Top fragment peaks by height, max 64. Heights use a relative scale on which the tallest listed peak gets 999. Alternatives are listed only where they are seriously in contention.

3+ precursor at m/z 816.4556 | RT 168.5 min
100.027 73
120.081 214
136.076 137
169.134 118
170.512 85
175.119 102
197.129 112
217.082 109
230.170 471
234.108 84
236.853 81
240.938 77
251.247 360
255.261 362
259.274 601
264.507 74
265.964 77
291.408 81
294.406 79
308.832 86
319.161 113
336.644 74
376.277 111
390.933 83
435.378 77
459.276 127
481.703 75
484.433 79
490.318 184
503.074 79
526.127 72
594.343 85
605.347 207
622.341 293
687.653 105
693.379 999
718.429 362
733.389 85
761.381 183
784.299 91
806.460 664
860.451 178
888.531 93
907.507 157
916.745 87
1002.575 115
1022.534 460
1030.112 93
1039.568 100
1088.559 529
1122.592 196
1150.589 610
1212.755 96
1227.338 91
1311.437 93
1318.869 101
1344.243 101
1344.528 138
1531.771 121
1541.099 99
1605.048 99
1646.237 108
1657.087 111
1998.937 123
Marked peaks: y1 +K[+229.1629] 376.277; y2 +N 490.318; y3 +D 605.347; y4 +I 718.429; y6 +AV 888.531; y7 +N 1002.575; b3 +[+229.1629]-ASA 459.276; b4 +Y 622.341; b5 +A 693.379; b6 +L 806.460; b7 +T 907.507; b8 +D 1022.534; b9 +Q 1150.589; a4 594.343; a9 1122.592; imm(Y) 136.076; whole tag 230.170
Best candidate: [+229.1629]-ASAYALTDQPVVNAVIDNK[+229.1629]
Confidence in the match: 99%
Modified residues: a TMT 6/10/11-plex tag on the N-terminus and a TMT 6/10/11-plex tag on K19
Molecular formula: C103[13C]8H181N25[15N]2O34
Mass error: -1.0 ppm
Explained intensity: 46%
Cleavages seen: 13 of 18
Source protein: Dihydrolipoyllysine-residue succinyltransferase component of 2-oxoglutarate dehydrogenase complex, mitochondrial (MGAL_10B054022, A0A8B6D685)
Residues: 304-322
Organism: Mytilus galloprovincialis
Observed mass: 2446.345 Da
Residues the ladder does not order: A1-A3, P10-V12, A14-V15

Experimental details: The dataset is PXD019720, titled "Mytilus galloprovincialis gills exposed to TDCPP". Material from Mytilus galloprovincialis was analysed. Experimental condition: run type: fraction series; material: gills; mixed conditions: control, solvent control (acetone) and TDCPP 10 µg/L at 7 and 28 days; extract: high pH reversed-phase peptide fraction; fraction: fraction 4. Protease: trypsin. MS used: LTQ Orbitrap Elite.